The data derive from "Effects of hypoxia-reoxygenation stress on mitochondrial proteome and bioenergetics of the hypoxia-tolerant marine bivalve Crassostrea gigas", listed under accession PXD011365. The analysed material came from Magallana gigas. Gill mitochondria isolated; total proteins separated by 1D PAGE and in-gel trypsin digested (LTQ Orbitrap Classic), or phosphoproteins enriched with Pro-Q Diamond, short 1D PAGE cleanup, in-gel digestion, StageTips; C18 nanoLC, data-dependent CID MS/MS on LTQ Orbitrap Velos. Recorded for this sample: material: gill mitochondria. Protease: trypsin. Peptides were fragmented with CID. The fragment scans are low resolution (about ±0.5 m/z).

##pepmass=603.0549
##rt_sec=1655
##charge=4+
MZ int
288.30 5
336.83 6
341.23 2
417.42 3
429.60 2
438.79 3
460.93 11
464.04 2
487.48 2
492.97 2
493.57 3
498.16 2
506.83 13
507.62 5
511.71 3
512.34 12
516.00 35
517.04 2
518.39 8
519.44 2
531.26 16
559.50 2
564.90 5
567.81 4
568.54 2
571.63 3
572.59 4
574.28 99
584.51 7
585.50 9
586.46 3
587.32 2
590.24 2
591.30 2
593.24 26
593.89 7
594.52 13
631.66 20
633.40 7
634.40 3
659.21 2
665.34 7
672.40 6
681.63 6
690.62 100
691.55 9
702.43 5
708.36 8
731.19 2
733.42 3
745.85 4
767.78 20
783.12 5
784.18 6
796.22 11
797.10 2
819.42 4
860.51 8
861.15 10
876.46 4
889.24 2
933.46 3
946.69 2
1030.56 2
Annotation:
mz,ion
690.62,b13^2 or y6
574.28,b17^3
516.00,y10^2
593.24,b18^3
631.66,b19^3
767.78,b15^2
531.26,b16^3
512.34,b9^2 or b15^3
460.93,b13^3
796.22,b16^2
860.51,b17^2
518.39,y4
708.36,b21^3
584.51,b11^2
633.40,y5
672.40,y6-H2O
288.30,y2
876.46,y8
819.42,y7
933.46,y9
417.42,y3
634.40,y5 M+1
889.24,b18^2
1030.56,y10
946.69,b19^2
519.44,y4 M+1
Sequence: PKKEDLSKPSGPDPGGEGDTELR
Posterior probability: 0.99
PTMs: none; Error: +3.5 ppm; Bonds covered: 10 of 22; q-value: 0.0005; Precursor neutral mass: 2408.190 Da; Stretches of unproven order: P1-G11, P12-D13, L22-R23